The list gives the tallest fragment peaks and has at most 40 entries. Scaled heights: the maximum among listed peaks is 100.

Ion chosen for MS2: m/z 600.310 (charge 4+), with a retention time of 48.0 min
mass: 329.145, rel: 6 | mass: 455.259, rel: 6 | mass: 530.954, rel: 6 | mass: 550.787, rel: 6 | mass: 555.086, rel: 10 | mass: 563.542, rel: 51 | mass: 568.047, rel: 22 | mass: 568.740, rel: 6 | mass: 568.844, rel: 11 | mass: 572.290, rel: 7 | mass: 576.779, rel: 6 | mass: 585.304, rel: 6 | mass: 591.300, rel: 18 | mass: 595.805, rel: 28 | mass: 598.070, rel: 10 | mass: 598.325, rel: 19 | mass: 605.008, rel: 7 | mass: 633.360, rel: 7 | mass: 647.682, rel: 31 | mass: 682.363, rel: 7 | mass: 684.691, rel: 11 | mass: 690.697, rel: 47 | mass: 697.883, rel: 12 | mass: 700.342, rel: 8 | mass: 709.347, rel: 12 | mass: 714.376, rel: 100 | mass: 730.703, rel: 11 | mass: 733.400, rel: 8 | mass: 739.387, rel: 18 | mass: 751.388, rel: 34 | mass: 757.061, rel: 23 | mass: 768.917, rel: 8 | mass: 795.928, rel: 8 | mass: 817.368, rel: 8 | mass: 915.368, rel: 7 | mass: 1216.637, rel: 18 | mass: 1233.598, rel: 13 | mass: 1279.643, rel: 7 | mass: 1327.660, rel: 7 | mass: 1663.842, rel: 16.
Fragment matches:
y8(2+): 455.26
y10(2+): 568.84
y11(2+): 633.36
y12(2+): 697.88
y13(2+): 733.40
y14(2+): 768.92
y17(3+): 647.68
y18(3+): 690.70
y19(3+): 714.38
y20(3+): 757.06
y20(4+): 568.05
b3: 329.15
prec-18(4+): 595.81
Best candidate: (ac)-SQAEFEKAAEEVKHLKTKPAD
Conf.: almost certain, 99%
Modified residues: acetylation on the N-terminus; Molecular formula: C105H168N28O36; Theoretical neutral mass: 2397.2176 Da; Cleavages seen: 10 of 20; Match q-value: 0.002; Protein match: Acyl-CoA-binding protein (Cadr_000006694, A0A5N4E7I5); Residues: 2-22; Protein's organism: Camelus dromedarius; Precursor neutral mass: 2397.211 Da

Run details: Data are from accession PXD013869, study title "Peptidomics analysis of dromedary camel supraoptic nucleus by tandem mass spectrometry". Organism of origin: Camelus dromedarius. Seasonal peptidomics of the dromedary camel supraoptic nucleus, part of a study linking hypothalamo-neurohypophyseal system adaptation to summer dehydration. Tissue extracts from summer (n=3) and winter (n=4) animals were pooled by season, fractionated by HPLC, and peptide-containing fractions were characterized by LC-MS/MS for qualitative comparison. Conditions of this sample: run type: fraction series; material: supraoptic nucleus; setting: winter; extract: aqueous 2,5-dihydroxybenzoic acid extract, C18 HPLC fraction. Protease digestion: not performed. Measured on impact HD.